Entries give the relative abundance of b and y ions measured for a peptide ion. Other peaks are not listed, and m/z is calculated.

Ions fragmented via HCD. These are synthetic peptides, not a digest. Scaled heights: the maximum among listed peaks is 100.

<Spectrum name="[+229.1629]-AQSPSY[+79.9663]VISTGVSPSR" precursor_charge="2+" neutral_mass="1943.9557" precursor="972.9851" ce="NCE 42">
<mass_to_charge>175.119 262.151 301.207 359.204 429.266 446.236 516.298 545.304 602.326 700.383 703.373 790.405 903.489 943.412 1002.558 1042.481 1155.565 1429.672</mass_to_charge>
<intensity>48 3 100 42 91 30 57 11 23 15 16 26 13 17 8 16 4 9</intensity>
<ann>"y1" "y2" "b1" "y3" "b2" "y4" "b3" "y5" "y6" "b5" "y7" "y8" "y9" "b6" "y10" "b7" "b8" "y13"</ann>
</Spectrum>

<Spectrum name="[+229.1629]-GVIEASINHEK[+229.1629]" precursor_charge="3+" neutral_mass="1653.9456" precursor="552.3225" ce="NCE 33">
<mass_to_charge>287.192 321.692 376.276 378.714 386.260 435.256 478.772 499.344 505.318 514.290 575.825 628.387 635.354 640.346 642.377 699.424 756.420 786.456 869.504 899.540 1013.583</mass_to_charge>
<intensity>3 68 65 48 10 8 9 16 100 21 15 41 4 17 53 35 43 62 3 16 29</intensity>
<ann>"b1" "y3++" "y1" "y4++" "b2" "y5++" "y6++" "b3" "y2" "y7++" "b9++" "b4" "y9++" "b10++" "y3" "b5" "y4" "b6" "y5" "b7" "b8"</ann>
</Spectrum>

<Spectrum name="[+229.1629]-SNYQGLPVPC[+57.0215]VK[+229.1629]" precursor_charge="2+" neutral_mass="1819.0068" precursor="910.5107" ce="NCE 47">
<mass_to_charge>317.202 376.276 431.245 475.344 594.308 635.375 722.367 732.428 779.389 831.496 892.473 928.549 989.525 1088.594</mass_to_charge>
<intensity>69 71 100 32 59 22 63 76 87 4 24 4 2 1</intensity>
<ann>"b1" "y1" "b2" "y2" "b3" "y3" "b4" "y4" "b5" "y5" "b6" "y6" "b7" "b8"</ann>
</Spectrum>

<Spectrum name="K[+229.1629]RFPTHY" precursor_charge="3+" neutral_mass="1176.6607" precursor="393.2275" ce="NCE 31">
<mass_to_charge>182.081 257.687 319.140 331.221 379.747 430.271 498.801 517.241 859.535</mass_to_charge>
<intensity>45 10 12 10 6 100 63 4 3</intensity>
<ann>"y1" "b2++" "y2" "b3++" "b4++" "b5++" "b6++" "y4" "b5"</ann>
</Spectrum>

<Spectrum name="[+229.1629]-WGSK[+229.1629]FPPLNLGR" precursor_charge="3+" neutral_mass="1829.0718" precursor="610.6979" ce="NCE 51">
<mass_to_charge>175.119 232.140 345.224 416.250 459.284 473.271 532.818 560.303 572.352 581.345 669.404 743.435 766.457 828.487 913.525 917.561 1064.629 1258.735</mass_to_charge>
<intensity>62 15 12 21 100 17 61 21 8 3 20 3 42 2 12 3 3 3</intensity>
<ann>"y1" "y2" "y3" "b1" "b4++" "b2" "b5++" "b3" "y5" "b6++" "y6" "b9++" "y7" "b11++" "y8" "b4" "b5" "b7"</ann>
</Spectrum>